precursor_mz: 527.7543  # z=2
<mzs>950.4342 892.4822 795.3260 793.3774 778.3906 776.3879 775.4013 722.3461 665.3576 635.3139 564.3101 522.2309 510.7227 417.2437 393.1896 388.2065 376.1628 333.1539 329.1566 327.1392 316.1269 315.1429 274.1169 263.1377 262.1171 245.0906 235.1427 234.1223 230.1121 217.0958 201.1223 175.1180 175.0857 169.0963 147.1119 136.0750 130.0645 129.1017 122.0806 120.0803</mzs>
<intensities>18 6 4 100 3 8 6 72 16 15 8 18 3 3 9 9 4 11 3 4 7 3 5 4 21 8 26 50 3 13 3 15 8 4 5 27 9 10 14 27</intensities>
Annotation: 120.0803 immonium F | 175.1180 y(1)+ | 201.1223 internal SI | 234.1223 a(2)+ | 245.0906 b(2)-NH3+ | 262.1171 b(2)+ | 315.1429 b(3)-H2O+ | 316.1269 b(3)-NH3+ | 333.1539 b(3)+ | 376.1628 y(3)-NH3+ | 393.1896 y(3)+ | 522.2309 y(4)+ | 635.3139 y(5)+ | 722.3461 y(6)+ | 793.3774 y(7)+
What it could be:
1) NFASIESMR, 0.99
Modifications: none; Monoisotopic mass: 1053.4913 Da; Precursor mass error: +2.6 ppm; Bonds covered: 6 of 8; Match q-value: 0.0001; Measured neutral mass: 1053.494 Da

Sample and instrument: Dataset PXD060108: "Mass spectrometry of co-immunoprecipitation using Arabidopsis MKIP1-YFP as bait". Sampled organism(s): Arabidopsis thaliana. Sample details: strain: Col-0; extract: anti-YFP co-immunoprecipitate. Peptides were generated by digestion with trypsin. Note that the instrument was Q Exactive. The software merged each recognised isotope cluster into one peak at charge 1.